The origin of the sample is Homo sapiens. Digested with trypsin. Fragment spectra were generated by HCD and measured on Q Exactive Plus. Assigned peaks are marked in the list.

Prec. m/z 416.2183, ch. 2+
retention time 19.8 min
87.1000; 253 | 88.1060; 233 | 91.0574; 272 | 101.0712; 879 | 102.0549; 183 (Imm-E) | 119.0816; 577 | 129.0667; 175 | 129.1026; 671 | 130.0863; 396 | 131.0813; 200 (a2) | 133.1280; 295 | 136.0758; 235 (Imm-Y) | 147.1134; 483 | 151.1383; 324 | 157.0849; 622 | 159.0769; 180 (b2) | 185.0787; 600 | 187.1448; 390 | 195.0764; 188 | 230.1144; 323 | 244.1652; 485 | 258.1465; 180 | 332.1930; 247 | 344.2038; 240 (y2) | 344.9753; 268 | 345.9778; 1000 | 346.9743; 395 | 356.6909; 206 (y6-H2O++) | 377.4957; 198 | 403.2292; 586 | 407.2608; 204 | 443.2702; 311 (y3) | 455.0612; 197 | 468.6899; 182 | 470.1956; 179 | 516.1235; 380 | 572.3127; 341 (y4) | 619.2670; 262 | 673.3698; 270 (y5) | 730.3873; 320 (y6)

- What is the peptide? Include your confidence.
  1. TGTEVYR[Label:13C(6)] (0.99)

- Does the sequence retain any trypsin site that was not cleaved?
  The peptide contains none.

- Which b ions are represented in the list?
  b2.

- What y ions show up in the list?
  y2, y3, y4, y5 and y6.

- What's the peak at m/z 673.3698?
  The peak at m/z 673.3698 belongs to y5, i.e. the last 5 residues (TEVYR), charge 1+.